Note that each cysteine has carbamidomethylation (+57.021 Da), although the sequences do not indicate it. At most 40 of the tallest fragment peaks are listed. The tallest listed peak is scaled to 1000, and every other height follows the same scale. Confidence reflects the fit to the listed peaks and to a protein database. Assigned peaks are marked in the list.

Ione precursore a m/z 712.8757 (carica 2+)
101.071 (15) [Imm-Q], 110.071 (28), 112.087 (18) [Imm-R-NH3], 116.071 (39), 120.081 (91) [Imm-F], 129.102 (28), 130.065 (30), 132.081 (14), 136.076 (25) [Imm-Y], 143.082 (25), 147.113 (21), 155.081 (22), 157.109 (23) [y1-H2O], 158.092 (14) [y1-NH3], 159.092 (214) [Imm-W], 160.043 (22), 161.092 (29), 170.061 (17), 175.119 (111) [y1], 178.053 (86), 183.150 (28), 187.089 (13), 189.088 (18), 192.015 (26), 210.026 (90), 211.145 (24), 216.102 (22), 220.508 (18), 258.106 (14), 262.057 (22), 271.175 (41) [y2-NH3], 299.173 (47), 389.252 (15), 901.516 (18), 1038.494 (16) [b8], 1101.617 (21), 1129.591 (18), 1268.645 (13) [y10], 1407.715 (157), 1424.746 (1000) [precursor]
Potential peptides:
* RFEAYGWQVIR [high, 90%]
Modifications: none | Chemical formula: C67H97N19O16 | Monoisotopic mass: 1423.7361 Da | Precursor error: +0.5 ppm | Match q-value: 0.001

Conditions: The protein sample was treated with trypsin for digestion. Acquisition instrument: Orbitrap Fusion. Processing: isotope clusters collapsed and converted to charge 1; other peaks left as measured.